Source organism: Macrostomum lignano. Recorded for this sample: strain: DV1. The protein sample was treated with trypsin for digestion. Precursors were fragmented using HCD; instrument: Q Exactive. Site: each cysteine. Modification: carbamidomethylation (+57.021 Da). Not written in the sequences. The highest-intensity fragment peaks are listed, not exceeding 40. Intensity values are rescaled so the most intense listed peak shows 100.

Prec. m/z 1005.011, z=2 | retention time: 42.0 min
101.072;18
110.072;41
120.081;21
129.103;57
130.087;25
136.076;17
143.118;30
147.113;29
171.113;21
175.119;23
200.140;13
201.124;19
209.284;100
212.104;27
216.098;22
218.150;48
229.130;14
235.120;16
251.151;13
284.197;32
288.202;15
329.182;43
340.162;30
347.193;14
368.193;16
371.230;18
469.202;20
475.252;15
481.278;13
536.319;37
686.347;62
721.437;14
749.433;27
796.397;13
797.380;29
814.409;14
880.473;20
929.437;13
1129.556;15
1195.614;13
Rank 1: GLLSQLHMSIDQPNQEAK, probability 99%
PTMs: none | Formula: C85H141N25O29S | Calculated mass: 2008.0048 Da | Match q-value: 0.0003 | Residues whose order the peaks leave open: G1-L2, Q5-H7, S9-I10, P13-N14
Matched peaks:
101.072;18 [immonium Q]
110.072;41 [immonium H]
120.081;21 [n/a]
129.103;57 [y(1)-H2O]
130.087;25 [y(1)-NH3]
136.076;17 [n/a]
143.118;30 [a(2)]
147.113;29 [y(1)]
171.113;21 [b(2)]
175.119;23 [n/a]
200.140;13 [y(2)-H2O]
201.124;19 [y(2)-NH3]
209.284;100 [n/a]
212.104;27 [internal PN]
216.098;22 [internal SQ]
218.150;48 [y(2)]
229.130;14 [n/a]
235.120;16 [n/a]
251.151;13 [internal LH]
284.197;32 [b(3)]
288.202;15 [n/a]
329.182;43 [y(3)-H2O]
340.162;30 [internal QPN]
347.193;14 [y(3)]
368.193;16 [n/a]
371.230;18 [b(4)]
469.202;20 [internal PNQE]
475.252;15 [y(4)]
481.278;13 [b(5)-H2O]
536.319;37 [n/a]
686.347;62 [y(6)]
721.437;14 [a(7)]
749.433;27 [b(7)]
796.397;13 [y(7)-H2O]
797.380;29 [y(7)-NH3]
814.409;14 [y(7)]
880.473;20 [b(8)]
929.437;13 [y(8)]
1129.556;15 [y(10)]
1195.614;13 [b(11)]